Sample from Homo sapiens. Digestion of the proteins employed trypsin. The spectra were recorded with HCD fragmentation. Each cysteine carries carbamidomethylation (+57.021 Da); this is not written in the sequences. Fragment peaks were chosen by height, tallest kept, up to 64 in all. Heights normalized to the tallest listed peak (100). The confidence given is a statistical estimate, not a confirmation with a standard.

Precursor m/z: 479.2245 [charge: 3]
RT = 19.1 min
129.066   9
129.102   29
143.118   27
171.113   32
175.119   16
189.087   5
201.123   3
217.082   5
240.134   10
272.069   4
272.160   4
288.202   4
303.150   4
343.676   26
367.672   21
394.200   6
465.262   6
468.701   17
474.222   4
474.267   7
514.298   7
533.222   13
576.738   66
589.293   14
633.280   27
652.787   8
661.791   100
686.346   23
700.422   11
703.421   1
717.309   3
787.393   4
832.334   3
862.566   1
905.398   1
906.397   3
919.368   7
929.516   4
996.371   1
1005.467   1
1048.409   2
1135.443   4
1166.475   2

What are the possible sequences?
LGLSESDENCRR
Assignment confidence: 0.99
Alternatives: none close

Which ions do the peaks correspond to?
  143.118 a2
  171.113 b2
  175.119 y1
  189.087 internal SE-28
  201.123 internal LS
  217.082 internal SE
  303.150 y4^2
  367.672 y5^2
  468.701 y7^2
  474.222 y3-17
  533.222 y8^2
  576.738 y9^2
  633.280 y10^2
  652.787 y11-18^2
  661.791 y11^2
  717.309 y5-17
  832.334 y6-17
  919.368 y7-17
  1048.409 y8-17
  1135.443 y9-17

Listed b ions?
b2.

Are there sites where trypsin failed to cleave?
Total missed: 1 (after R11).

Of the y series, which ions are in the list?
y1, y4, y5, y7, y8, y9, y10 and y11.